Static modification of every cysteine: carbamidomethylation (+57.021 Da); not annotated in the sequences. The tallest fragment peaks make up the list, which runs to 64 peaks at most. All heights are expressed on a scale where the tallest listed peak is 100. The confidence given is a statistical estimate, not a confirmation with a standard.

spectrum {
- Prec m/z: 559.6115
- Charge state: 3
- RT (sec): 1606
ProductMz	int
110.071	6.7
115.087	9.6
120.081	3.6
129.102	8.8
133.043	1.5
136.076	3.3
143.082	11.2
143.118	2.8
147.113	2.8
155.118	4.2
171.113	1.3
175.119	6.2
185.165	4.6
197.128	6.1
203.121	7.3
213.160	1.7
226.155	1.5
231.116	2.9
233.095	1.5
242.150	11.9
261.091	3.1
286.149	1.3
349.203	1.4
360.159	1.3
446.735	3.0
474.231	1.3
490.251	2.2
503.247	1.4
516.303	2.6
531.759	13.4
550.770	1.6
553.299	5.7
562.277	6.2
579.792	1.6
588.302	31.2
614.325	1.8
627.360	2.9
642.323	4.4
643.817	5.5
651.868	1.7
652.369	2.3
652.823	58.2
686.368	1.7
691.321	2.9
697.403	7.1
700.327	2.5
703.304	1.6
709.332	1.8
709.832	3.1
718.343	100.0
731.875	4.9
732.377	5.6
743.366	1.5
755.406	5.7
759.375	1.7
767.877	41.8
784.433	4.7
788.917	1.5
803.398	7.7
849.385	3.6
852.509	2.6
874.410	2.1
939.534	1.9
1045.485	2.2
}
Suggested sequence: AAVMEIGRSAEMQQR (very high, 99%)
Monoisotopic mass: 1675.8134 Da
Error: -0.4 ppm
Share of listed intensity explained: 74%
Measured neutral mass: 1675.813 Da
Order taken from the database: S9-A10, M12-Q14
Assigned peaks: y1 (175.119) | y4 (562.277) | y5 (691.321) | y7 (849.385) | y8++ (503.247) | y9++ (531.759) | y10++ (588.302) | y11++ (652.823) | y12++ (718.343) | y13++ (767.877) | y14++ (803.398) | b2 (143.082) | b3 (242.150) | y2-NH3 (286.149) | y9-NH3 (1045.485) | y10-NH3++ (579.792) | y11-H2O++ (643.817) | y12-H2O++ (709.332) | y12-NH3++ (709.832) | a2 (115.087) | int. AV-CO (143.118) | int. AV (171.113) | int. VM-CO (203.121) | int. VM (231.116) | int. ME-CO (233.095) | int. ME (261.091) | int. VME (360.159)

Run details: Recorded for this sample: run type: standard. Fragmented by HCD. These are synthetic peptides, not a digest.